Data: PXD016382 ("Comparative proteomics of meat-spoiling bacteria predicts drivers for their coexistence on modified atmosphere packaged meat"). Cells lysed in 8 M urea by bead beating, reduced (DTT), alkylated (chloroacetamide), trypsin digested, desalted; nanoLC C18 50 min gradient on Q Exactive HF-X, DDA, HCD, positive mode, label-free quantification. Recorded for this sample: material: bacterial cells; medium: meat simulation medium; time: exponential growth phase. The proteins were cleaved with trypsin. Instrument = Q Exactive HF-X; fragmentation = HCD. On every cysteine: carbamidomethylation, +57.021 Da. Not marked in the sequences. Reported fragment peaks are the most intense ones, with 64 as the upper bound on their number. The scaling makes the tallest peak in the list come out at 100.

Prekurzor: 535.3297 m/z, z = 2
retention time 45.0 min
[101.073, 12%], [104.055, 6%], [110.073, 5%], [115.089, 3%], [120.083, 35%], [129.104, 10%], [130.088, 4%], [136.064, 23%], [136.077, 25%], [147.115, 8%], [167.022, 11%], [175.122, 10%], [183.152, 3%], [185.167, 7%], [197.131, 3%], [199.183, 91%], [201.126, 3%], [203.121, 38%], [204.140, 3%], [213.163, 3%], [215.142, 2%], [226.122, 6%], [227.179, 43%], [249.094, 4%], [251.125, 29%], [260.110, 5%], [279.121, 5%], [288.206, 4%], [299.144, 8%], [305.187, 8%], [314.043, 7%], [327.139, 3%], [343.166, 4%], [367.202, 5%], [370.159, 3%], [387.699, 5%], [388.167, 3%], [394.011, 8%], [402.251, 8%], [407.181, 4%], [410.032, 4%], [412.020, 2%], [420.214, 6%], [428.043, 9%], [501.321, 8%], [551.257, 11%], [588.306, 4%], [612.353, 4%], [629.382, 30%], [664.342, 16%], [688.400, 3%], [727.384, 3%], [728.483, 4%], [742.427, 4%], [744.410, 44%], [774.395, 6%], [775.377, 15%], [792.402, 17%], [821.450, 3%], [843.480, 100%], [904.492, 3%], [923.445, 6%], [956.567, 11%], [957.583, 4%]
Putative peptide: IIVDQVNLR (0.99)
Elemental formula: C47H84N14O14; Monoisotopic mass: 1068.6291 Da; Precursor error: +14.7 ppm; Bond coverage: 8 of 8; Protein match: Ethanolamine ammonia-lyase large subunit (eutB, A0A1D2LK93); Order not shown by the fragments: none
Peak labels: 175.122 [y1 +R] | 288.206 [y2 +L] | 402.251 [y3 +N] | 501.321 [y4 +V] | 629.382 [y5 +Q] | 744.410 [y6 +D] | 843.480 [y7 +V] | 956.567 [y8 +I] | 227.179 [b2 +II] | 612.353 [y5-NH3] | 727.384 [y6-NH3] | 199.183 [a2] | 185.167 [int(IV-CO)] | 213.163 [int(IV)] | 343.166 [int(VDQ)] | 101.073 [immonium Q]
Probably mixed in: FMQLMDSAK (2+), giving 147.115 [y1] | 279.121 [b2] | 305.187 [y3] | 407.181 [b3] | 420.214 [y4] | 551.257 [y5] | 664.342 [y6] | 792.402 [y7] | 923.445 [y8]